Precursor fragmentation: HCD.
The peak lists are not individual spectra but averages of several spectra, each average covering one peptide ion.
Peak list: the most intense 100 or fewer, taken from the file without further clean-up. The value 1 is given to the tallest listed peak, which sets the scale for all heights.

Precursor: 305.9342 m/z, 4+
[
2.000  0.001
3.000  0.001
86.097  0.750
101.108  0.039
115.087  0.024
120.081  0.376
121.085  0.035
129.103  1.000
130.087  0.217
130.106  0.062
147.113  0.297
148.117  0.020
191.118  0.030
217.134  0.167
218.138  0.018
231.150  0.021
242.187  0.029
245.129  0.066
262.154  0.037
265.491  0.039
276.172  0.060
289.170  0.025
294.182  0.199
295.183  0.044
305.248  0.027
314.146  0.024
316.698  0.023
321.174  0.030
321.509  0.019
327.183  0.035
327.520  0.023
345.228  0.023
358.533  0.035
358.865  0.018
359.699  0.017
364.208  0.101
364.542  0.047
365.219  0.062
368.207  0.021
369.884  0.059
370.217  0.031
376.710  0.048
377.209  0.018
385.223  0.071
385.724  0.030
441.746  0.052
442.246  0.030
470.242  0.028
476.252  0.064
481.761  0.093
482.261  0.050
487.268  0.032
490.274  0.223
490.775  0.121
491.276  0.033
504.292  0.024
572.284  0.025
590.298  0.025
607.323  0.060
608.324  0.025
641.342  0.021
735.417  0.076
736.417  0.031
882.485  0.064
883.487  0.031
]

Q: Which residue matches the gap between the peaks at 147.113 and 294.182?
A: The distance between the peaks is 147.069, which fits the residue mass of phenylalanine (F), 147.068.

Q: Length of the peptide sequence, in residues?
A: Peptide length = 10 residues.

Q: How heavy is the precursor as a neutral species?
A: The expression (m/z − 1.00728) × 4 evaluates to 1219.708 Da.

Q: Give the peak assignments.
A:
m/z 129.103: y1-H2O
m/z 86.097: L/I immonium
m/z 120.081: F immonium
m/z 147.113: y1
m/z 490.274: y8^2
m/z 130.087: y1-NH3
m/z 294.182: y2
m/z 217.134: int. PF-CO
m/z 490.775: y8^2+i
m/z 481.761: y8-NH3^2
m/z 735.417: y6
m/z 245.129: int. PF
m/z 476.252: y4-NH3
m/z 882.485: y7
m/z 365.219: y3
m/z 130.106: y1-H2O+i
m/z 607.323: y5
m/z 276.172: y2-H2O
m/z 369.884: y9^3
m/z 441.746: y7^2
m/z 482.261: y8-NH3^2+i
m/z 295.183: y2+i
m/z 101.108: K immonium
m/z 327.183: y8^3
m/z 121.085: F immonium+i
m/z 491.276: y8^2+2i
m/z 487.268: int. PFKN
m/z 370.217: y9^3+i
m/z 736.417: y6+i
m/z 883.487: y7+i
m/z 442.246: int. KNQA
m/z 242.187: b2
m/z 590.298: y5-NH3
m/z 608.324: y5+i
m/z 314.146: int. NQA
m/z 327.520: y8^3+i
m/z 148.117: y1+i
m/z 218.138: int. PF-CO+i
m/z 359.699: y6-NH3^2

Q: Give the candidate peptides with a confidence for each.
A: IKPFKNQAFK (99%)

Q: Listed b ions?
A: b2.

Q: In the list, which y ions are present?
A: y1, y2, y3, y5, y6, y7, y8 and y9.

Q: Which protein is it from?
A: Alkyl hydroperoxide reductase C (ahpC, P0AE08), residues 8 to 17.

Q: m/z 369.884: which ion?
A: What appears at m/z 369.884 is y9^3, namely the last 9 residues (KPFKNQAFK), charge 3+.